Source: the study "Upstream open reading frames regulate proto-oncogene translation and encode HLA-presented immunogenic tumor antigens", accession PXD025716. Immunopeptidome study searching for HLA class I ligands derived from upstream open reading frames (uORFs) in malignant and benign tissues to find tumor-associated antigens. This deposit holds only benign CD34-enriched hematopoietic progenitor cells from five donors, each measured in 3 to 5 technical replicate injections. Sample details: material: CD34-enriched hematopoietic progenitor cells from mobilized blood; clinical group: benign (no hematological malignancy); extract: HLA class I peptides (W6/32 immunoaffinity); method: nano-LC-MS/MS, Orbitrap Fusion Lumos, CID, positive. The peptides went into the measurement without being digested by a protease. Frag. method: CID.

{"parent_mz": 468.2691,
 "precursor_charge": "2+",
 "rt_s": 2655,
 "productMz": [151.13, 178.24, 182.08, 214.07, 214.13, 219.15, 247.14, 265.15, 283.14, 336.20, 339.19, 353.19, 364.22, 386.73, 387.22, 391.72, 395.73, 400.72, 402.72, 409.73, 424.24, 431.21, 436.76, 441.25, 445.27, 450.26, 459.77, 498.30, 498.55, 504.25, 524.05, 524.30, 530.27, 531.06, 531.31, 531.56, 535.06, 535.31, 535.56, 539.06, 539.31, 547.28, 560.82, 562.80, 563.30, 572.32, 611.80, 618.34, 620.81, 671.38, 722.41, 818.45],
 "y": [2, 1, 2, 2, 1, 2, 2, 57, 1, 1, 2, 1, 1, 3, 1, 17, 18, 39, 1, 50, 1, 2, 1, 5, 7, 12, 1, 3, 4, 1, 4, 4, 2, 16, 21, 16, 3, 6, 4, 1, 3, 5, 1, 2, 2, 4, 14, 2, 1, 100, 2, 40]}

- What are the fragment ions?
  {"671.38": "b7", "265.15": "y2", "409.73": "b8++", "818.45": "b8", "400.72": "b8-H2O++", "572.32": "b6", "722.41": "y7", "247.14": "y2-H2O", "364.22": "y3", "336.20": "b7++", "214.13": "b2"}

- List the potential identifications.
  GRLGSTVFV, very strong, 99%